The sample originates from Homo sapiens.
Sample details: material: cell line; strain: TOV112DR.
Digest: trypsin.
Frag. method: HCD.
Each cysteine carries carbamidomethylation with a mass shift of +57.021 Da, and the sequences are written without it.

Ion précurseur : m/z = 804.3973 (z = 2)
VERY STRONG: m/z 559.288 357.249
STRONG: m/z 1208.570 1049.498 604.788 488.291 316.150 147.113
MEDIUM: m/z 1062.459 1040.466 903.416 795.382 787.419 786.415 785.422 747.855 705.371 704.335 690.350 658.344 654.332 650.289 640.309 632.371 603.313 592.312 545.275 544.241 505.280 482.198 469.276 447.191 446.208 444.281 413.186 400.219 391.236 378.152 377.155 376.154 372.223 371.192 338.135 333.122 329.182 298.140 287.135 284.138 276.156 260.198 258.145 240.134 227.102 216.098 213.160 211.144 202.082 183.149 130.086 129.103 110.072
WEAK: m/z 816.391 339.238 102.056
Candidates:
1) LSGAAPAHSAADPWEK (0.99)
Mods: none; Elemental formula: C71H106N20O23; From protein: Protein PIMREG (PIMREG, Q9BSJ6); Observed mass: 1606.780 Da; Order not fixed by the main ion series: P6-H8, A10-D12, P13-W14
Annotated peaks: [(147.113, "y1"), (276.156, "y2"), (559.288, "y4"), (816.391, "y7"), (903.416, "y8"), (1208.570, "y11"), (604.788, "y11^2+"), (640.309, "y12^2+"), (704.335, "y14^2+"), (747.855, "y15^2+"), (258.145, "b3"), (329.182, "b4"), (400.219, "b5"), (705.371, "b8"), (1049.498, "b12"), (129.103, "y1-H2O"), (130.086, "y1-NH3"), (240.134, "b3-H2O"), (372.223, "a5"), (795.382, "p-H2O^2+"), (216.098, "int. SGA"), (284.138, "int. PW"), (287.135, "int. SGAA"), (102.056, "E immonium"), (110.072, "H immonium")]